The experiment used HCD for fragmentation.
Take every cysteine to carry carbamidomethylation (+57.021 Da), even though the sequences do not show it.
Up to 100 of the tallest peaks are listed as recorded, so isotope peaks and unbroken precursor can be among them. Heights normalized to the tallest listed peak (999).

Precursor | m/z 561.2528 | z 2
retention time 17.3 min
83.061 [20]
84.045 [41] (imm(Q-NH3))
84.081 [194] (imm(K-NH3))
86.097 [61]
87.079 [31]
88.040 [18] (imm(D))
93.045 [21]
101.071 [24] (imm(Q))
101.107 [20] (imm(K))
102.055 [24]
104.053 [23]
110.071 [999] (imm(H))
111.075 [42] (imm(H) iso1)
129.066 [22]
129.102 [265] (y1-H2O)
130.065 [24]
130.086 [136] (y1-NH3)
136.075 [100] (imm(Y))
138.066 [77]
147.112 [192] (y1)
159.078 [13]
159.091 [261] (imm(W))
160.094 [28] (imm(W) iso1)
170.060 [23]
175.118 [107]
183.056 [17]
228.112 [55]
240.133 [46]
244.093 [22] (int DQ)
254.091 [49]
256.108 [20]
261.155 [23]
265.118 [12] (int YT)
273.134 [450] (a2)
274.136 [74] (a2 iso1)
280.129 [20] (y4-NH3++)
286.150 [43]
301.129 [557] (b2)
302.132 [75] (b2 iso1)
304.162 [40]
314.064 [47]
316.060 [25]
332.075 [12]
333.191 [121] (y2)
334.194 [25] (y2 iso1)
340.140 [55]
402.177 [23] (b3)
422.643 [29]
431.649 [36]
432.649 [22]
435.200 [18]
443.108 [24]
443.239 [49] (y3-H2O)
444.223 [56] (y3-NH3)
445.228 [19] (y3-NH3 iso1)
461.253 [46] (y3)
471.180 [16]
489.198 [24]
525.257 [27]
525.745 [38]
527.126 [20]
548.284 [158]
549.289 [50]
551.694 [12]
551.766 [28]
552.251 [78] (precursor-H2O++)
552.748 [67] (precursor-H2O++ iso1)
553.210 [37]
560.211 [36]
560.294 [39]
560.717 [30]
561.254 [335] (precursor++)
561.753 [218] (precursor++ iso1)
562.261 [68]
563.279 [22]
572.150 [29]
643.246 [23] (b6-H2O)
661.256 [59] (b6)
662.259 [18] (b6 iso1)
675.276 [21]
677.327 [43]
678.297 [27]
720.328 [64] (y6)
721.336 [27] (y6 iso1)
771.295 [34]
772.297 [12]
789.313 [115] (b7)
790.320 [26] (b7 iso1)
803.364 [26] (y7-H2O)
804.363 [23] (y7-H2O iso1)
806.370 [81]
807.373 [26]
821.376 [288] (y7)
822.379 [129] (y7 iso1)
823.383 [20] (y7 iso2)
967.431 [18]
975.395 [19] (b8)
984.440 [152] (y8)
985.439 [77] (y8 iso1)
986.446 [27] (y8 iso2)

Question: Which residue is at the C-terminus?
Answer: That is lysine (K).

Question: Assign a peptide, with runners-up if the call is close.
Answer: HYTGSDQWK
Confidence: firm, 99%

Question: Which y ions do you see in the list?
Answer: y1, y2, y3, y6, y7 and y8.

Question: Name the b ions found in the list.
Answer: b2, b3, b6, b7 and b8.

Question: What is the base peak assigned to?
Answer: m/z 110.071 is assigned as imm(H), that is, the immonium ion of histidine.

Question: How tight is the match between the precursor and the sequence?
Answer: Theoretical m/z = 561.2542, thus error = -2.4 ppm.